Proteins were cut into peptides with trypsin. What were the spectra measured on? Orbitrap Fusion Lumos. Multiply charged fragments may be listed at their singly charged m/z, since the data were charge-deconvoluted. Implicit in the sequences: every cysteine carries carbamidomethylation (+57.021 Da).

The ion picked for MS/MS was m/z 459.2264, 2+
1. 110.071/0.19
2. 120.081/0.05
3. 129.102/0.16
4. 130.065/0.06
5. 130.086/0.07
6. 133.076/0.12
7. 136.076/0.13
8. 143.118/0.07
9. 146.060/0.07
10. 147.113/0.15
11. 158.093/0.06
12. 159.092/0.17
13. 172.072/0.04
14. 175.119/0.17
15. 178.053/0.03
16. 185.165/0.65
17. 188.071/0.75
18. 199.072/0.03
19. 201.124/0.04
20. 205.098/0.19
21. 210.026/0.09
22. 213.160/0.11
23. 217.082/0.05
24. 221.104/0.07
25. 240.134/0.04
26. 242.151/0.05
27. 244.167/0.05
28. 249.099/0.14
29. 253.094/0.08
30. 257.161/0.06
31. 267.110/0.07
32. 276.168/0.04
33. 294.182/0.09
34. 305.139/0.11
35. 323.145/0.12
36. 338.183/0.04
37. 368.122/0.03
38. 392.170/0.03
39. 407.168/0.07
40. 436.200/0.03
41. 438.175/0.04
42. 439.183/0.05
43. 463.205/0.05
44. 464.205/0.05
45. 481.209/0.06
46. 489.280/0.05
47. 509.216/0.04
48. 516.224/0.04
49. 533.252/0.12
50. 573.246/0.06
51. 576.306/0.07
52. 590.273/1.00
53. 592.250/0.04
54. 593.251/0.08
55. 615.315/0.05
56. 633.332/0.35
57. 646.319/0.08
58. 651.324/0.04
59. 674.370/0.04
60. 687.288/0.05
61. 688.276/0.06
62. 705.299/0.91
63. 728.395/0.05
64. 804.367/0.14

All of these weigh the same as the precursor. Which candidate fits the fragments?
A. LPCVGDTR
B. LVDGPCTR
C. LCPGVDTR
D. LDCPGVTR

B = LVDGPCTR. Matching b and y ions: 3 for A, 8 for B, 3 for C and 3 for D.

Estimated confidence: 90%
Fragment matches: 175.119 -> y1 +R | 276.168 -> y2 +T | 436.200 -> y3 +C | 533.252 -> y4 +P | 590.273 -> y5 +G | 705.299 -> y6 +D | 804.367 -> y7 +V | 213.160 -> b2 +LV | 158.093 -> y1-NH3 | 516.224 -> y4-NH3 | 573.246 -> y5-NH3 | 687.288 -> y6-H2O | 688.276 -> y6-NH3 | 185.165 -> a2